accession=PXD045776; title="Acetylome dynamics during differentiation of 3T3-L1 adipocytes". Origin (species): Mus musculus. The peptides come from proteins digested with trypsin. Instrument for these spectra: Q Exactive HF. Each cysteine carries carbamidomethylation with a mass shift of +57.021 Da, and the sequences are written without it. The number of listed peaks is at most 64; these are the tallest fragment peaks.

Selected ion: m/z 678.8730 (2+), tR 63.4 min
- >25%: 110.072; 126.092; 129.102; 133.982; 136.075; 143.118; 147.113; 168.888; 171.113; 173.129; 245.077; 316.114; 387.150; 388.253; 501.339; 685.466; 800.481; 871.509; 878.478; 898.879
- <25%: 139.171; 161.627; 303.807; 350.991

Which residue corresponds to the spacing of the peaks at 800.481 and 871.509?
The residue matching the gap of 71.028 is alanine (A), residue mass 71.037.

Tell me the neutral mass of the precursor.
1355.731 Da. Working: subtract the proton mass 1.00728 from the m/z, then multiply by 2.

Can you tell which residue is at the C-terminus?
The residue is lysine (K).

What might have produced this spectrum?
1) AVDEAADALLK(ac)AK (prob. 0.98)

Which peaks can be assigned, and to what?
  126.092 immonium K(ac)-NH3
  129.102 y1-H2O
  143.118 a2
  147.113 y1
  171.113 b2
  245.077 internal DE
  316.114 internal DEA
  387.150 internal DEAA
  388.253 y3
  501.339 y4
  685.466 y6
  800.481 y7
  871.509 y8

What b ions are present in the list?
b2.

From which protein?
MICOS complex subunit Mic60 (Immt, Q8CAQ8), residues 286 to 298.

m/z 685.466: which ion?
The peak at m/z 685.466 belongs to y6, i.e. the last 6 residues (ALLKAK), charge 1+.

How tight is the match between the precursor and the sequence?
The m/z calculates to 678.8721, so the error is +1.3 ppm.